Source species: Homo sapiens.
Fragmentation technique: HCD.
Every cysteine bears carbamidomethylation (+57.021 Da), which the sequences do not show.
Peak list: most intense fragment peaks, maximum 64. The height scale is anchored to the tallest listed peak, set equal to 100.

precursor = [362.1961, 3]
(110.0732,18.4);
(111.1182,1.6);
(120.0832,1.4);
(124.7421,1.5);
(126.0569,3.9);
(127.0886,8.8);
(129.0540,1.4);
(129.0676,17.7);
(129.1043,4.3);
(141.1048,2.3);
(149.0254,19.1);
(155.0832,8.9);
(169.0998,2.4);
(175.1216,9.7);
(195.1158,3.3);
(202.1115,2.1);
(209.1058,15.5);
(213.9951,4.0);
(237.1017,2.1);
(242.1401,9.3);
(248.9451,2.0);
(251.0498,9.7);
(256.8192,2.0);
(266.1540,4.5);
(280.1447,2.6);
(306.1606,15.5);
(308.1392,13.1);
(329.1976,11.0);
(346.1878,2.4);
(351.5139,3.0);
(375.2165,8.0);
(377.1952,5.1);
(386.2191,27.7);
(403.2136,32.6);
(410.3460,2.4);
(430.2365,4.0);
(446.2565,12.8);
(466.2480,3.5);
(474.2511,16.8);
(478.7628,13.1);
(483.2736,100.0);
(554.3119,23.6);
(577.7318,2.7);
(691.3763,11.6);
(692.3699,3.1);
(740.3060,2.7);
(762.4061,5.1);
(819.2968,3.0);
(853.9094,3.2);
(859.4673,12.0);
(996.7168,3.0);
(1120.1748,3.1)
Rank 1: GAPPAHAPGPGR
Reliability: 99%
Modifications: none; Share of listed intensity explained: 77%; Bond coverage: 9 of 11; Taxon: Homo sapiens
Matched peaks: [(110.0732, "imm. H"), (127.0886, "int PG-CO"), (129.0676, "b2"), (141.1048, "int AP-CO"), (155.0832, "int PG"), (169.0998, "int AP"), (175.1216, "y1"), (195.1158, "int PP"), (209.1058, "int AH"), (242.1401, "y5++"), (266.1540, "int APP"), (280.1447, "int AHA"), (306.1606, "int PAH"), (329.1976, "y3"), (346.1878, "y7++"), (377.1952, "int PAHA"), (386.2191, "y4"), (403.2136, "int PPAH"), (430.2365, "y9++"), (466.2480, "y5-NH3"), (474.2511, "int PPAHA"), (478.7628, "y10++"), (483.2736, "y5"), (554.3119, "y6"), (691.3763, "y7"), (762.4061, "y8"), (859.4673, "y9")]